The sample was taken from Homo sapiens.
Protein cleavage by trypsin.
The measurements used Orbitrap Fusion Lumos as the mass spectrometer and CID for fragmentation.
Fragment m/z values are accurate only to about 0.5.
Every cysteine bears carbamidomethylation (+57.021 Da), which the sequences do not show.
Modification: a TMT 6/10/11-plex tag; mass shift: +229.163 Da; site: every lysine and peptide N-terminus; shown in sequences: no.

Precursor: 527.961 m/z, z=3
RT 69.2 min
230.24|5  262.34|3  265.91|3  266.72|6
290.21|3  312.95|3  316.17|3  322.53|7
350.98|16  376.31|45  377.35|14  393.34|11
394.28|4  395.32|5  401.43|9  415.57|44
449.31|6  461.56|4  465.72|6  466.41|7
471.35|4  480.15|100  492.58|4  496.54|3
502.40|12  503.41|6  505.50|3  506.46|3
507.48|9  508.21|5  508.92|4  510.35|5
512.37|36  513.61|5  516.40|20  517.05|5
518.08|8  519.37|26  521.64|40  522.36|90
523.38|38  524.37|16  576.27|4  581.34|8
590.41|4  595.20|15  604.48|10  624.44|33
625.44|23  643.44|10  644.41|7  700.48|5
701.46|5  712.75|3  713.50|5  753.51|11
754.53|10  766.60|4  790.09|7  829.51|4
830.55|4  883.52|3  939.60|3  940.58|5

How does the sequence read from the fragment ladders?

The neutral mass calculated from the precursor m/z 527.961 and charge 3+ is 1580.861 Da.

Series: y; read from: C-terminus; start: water plus a proton (19.018):
y1 376.31: +357.29 = K(+229.16)
y2 523.38: +147.07 = F
y3 624.44: +101.06 = T
y4 753.51: +129.07 = E
y 939.60: +186.09 = tentatively W, or A + D, or E + G, or S + V, order unknown
Interval from the last y ion to the full peptide (MH+): 642.27 = an unresolved gap

b series | from N-terminus | start H+ (1.007):
b1 393.34: +392.33 = Y with the terminal +229.16
b3 643.44: +250.10 = tentatively H + L/I, or S + Y, order unknown
b4 700.48: +57.04 = G
b5 829.51: +129.03 = E

Partial sequence: Y[250.10 Da]GEETFK.

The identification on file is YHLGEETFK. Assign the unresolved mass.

HL weighs 250.143, for the gap of 250.10.
Peptide mass: 1580.860 Da (calculated).

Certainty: almost certain, 99%
Explained peaks:
  350.98 b4²⁺
  376.31 y1
  393.34 b1
  394.28 b1 isotope
  415.57 b5²⁺
  480.15 b6²⁺
  502.40 a2
  512.37 b2-H2O
  518.08 y7-H2O²⁺
  522.36 parent-H2O³⁺
  523.38 y2
  524.37 y2 isotope
  624.44 y3
  643.44 b3
  700.48 b4
  753.51 y4
  829.51 b5
  939.60 y6